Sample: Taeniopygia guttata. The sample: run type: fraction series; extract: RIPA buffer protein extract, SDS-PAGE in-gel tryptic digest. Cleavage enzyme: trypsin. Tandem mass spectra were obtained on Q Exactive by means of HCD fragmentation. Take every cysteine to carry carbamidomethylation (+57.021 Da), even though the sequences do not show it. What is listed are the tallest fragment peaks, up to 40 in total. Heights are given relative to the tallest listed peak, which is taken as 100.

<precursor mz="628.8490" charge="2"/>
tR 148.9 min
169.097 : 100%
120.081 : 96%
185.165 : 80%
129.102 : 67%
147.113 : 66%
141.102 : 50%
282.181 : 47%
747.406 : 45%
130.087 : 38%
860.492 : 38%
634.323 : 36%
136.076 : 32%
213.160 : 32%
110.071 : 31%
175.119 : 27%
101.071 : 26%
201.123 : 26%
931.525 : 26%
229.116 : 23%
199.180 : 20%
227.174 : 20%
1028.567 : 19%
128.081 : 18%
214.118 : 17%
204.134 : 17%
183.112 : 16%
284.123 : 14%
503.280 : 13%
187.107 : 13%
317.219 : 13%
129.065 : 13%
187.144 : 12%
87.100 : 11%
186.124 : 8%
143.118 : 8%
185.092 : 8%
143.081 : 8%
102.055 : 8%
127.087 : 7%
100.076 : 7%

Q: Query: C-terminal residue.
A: Lysine [K].

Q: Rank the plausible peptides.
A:
* LDPALIMEQVK: 0.99

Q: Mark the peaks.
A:
imm(Q): 101.071
imm(E): 102.055
y1-H2O: 129.102
y1-NH3: 130.087
y1: 147.113
a2: 201.123
b2: 229.116
int(PAL): 282.181
int(DPA): 284.123
y4: 503.280
y5: 634.323
y6: 747.406
y7: 860.492
y8: 931.525
y9: 1028.567